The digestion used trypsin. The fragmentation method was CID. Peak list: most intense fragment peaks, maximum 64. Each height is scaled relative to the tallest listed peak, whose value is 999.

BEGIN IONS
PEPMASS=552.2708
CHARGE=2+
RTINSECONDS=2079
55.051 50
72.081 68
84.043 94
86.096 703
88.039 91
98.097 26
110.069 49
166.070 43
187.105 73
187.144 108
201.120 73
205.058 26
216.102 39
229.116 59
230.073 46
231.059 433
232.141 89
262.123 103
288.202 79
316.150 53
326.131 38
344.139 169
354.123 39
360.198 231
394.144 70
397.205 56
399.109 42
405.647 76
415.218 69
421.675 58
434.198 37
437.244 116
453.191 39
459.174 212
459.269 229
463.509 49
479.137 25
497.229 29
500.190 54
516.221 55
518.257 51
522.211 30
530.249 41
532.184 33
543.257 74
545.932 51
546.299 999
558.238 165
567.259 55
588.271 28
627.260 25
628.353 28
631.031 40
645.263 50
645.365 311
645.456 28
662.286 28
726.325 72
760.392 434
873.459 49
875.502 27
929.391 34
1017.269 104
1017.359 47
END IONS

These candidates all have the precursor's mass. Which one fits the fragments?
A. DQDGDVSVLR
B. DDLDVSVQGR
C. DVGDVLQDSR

B
The b and y ions that match come to 1 for A, 12 for B and 0 for C.

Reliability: 0.99
Marked peaks: 72.081 -> immonium V | 84.043 -> immonium Q-17 | 86.096 -> immonium L/I | 88.039 -> a1 | 229.116 -> int DL | 231.059 -> b2 | 232.141 -> y2 | 316.150 -> a3 | 326.131 -> b3-18 | 344.139 -> b3 | 360.198 -> y3 | 415.218 -> int LDVS | 437.244 -> y8^2 | 459.174 -> b4 | 459.269 -> y4 | 543.257 -> precursor-18^2 | 546.299 -> y5 | 558.238 -> b5 | 627.260 -> b6-18 | 628.353 -> y6-17 | 645.263 -> b6 | 645.365 -> y6 | 726.325 -> b7-18 | 760.392 -> y7